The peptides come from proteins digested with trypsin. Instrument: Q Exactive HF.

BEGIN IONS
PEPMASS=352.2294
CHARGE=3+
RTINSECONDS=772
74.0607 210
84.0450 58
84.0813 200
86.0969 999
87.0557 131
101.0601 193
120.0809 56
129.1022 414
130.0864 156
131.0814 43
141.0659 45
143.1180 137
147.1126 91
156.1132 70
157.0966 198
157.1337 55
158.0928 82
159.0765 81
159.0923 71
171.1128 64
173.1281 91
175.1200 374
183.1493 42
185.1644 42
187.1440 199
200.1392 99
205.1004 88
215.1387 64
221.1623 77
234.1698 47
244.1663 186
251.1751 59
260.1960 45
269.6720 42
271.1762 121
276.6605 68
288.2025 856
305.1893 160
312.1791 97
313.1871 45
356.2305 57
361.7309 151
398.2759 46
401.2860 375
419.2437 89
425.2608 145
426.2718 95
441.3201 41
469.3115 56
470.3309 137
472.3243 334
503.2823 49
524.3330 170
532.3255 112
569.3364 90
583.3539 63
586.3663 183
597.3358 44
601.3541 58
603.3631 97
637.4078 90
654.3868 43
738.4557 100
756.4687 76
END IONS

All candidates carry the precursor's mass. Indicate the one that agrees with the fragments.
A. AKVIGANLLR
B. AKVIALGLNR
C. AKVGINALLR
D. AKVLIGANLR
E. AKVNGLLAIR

Answer: C
Matched b and y ions: 8 for A, 3 for B, 11 for C, 4 for D and 6 for E.

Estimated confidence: almost certain, 98%
Assigned peaks: 86.0969 L/I immonium | 288.2025 y2 | 129.1022 internal VG-28 | 401.2860 y3 | 175.1200 y1 | 472.3243 y4 | 84.0813 K-17 immonium | 157.0966 internal VG | 586.3663 y5 | 143.1180 internal GI-28 | 87.0557 N immonium | 271.1762 y2-17 | 200.1392 b2 | 569.3364 y5-17 | 158.0928 y1-17 | 756.4687 y7 | 171.1128 internal GI | 583.3539 b6 | 356.2305 b4 | 469.3115 b5 | 398.2759 internal KVGI | 654.3868 b7 | 441.3201 a5